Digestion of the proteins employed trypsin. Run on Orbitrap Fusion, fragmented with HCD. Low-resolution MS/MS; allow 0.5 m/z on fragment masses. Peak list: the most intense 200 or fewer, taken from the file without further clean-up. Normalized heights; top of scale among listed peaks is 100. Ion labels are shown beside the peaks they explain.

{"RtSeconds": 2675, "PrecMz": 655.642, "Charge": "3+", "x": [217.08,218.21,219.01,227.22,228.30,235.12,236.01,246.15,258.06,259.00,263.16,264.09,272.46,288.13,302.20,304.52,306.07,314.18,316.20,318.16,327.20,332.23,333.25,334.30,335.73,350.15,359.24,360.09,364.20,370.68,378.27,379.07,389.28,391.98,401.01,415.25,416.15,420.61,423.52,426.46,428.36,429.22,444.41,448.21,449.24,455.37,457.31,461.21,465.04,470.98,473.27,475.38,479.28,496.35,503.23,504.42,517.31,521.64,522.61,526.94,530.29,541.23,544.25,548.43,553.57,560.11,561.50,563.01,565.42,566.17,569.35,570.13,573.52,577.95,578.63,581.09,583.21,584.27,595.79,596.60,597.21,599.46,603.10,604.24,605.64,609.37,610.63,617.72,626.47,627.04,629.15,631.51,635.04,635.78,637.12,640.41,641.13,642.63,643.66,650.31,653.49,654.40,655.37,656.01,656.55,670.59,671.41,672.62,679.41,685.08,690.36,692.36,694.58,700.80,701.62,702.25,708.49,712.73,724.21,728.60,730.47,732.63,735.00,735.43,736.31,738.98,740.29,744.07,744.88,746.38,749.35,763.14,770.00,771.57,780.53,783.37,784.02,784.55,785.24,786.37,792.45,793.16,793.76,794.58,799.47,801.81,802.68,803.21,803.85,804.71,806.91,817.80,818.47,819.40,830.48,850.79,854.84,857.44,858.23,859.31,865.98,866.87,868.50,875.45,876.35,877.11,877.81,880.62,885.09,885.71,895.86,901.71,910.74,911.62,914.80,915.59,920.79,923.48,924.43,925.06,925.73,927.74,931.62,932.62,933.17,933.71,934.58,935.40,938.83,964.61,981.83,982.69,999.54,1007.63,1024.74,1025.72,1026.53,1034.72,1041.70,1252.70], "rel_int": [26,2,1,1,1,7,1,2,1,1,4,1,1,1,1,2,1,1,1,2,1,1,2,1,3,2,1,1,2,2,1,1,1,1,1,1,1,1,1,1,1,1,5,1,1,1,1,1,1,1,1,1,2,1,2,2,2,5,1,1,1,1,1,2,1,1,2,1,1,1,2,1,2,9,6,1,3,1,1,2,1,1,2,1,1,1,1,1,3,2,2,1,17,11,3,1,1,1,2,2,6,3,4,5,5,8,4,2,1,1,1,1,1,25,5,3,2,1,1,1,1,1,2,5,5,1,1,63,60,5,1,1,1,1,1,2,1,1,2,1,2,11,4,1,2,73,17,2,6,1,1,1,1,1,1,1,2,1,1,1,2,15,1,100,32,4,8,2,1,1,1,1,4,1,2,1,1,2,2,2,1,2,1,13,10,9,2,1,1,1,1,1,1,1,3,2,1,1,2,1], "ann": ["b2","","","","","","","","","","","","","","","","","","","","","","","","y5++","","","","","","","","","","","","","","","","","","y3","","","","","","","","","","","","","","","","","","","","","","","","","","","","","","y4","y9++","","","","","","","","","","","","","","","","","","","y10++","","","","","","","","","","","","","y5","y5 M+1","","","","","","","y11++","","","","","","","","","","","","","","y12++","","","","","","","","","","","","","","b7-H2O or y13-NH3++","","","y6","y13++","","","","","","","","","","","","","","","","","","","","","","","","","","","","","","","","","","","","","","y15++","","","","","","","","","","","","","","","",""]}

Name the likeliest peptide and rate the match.
* TDFDSMNLNQEPEIRR, probability 0.99

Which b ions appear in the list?
b2.

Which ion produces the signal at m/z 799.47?
Ion: y6. m/z: 799.47. Corresponds to the last 6 residues (EPEIRR), charge 1+.